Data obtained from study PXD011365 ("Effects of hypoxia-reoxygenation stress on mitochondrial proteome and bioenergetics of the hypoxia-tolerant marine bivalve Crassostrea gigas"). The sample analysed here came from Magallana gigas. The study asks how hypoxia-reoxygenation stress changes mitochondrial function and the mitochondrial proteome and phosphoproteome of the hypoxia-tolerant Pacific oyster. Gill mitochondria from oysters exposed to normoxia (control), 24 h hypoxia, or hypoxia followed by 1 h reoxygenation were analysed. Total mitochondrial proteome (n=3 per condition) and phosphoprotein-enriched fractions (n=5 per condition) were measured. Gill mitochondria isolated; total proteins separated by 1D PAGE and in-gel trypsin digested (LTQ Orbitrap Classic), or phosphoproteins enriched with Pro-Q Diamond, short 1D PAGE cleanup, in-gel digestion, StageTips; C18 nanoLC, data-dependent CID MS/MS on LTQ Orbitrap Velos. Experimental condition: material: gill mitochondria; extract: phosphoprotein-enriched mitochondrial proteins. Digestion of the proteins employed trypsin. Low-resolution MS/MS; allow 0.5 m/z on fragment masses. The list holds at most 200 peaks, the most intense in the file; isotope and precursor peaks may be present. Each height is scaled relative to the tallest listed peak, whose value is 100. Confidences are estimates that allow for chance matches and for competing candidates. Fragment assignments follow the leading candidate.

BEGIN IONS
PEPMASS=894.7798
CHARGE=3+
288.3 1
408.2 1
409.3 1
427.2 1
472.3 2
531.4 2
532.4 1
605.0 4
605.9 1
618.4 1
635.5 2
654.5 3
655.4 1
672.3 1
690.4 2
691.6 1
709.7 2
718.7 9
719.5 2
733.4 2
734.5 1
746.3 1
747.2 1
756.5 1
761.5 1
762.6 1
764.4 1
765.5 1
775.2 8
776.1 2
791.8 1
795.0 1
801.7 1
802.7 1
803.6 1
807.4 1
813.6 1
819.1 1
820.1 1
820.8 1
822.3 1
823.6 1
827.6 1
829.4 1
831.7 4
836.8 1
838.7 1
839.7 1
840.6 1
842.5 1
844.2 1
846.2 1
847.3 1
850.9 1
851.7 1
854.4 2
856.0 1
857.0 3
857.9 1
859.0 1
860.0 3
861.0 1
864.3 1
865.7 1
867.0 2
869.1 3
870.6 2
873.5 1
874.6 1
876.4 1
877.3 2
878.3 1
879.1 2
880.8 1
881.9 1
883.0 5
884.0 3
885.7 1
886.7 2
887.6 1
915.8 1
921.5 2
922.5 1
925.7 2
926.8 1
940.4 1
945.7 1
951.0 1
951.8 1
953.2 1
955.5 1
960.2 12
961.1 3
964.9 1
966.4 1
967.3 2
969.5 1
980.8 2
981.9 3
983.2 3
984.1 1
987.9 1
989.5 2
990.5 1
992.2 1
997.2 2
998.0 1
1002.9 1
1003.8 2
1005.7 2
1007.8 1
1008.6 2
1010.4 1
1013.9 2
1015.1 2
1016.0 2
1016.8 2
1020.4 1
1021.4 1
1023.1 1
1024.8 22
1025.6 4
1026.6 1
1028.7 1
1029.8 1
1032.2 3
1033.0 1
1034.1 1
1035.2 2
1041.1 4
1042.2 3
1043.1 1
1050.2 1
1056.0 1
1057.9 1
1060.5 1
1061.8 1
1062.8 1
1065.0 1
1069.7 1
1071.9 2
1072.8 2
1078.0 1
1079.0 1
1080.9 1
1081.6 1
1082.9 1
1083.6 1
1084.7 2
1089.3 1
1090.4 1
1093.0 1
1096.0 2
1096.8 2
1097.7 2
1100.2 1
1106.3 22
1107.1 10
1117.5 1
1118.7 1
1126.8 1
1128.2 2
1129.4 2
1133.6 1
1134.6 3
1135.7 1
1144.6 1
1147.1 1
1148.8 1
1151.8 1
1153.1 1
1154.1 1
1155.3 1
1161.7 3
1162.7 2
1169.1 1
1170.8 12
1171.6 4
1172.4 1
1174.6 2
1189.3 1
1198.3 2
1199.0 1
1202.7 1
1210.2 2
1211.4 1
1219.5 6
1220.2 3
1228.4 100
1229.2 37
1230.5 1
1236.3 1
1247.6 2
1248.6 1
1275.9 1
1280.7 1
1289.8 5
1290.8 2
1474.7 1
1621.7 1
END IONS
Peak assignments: y6 at 690.4, y10^2 at 531.4, y11^2 +F at 605.0, y12^2 +V at 654.5, y13^2 +Q at 718.7, y14^2 +I at 775.2, y17^2 +EQL at 960.2, y18^2 +E at 1024.8, y19^2 +Y at 1106.3, y20^2 +E at 1170.8, y21^2 +D at 1228.4, y22^3 +I at 857.0, b9 at 1134.6, b10 +I at 1247.6, b17^2 at 997.2, y12-H2O at 1289.8, y20-H2O^2 at 1161.7, b9+i at 1135.7, b10+i at 1248.6, y12-H2O+i at 1290.8
Peptide matches:
#1 NIDEYEEQLIQVFGDKASISDLR | 99%
Modified residues: none; Precursor mass error: -0.3 ppm; Share of listed intensity explained: 42%; Cleavages seen: 12 of 22; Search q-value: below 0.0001; Order taken from the database: E7-L9, G14-A17, S18-R23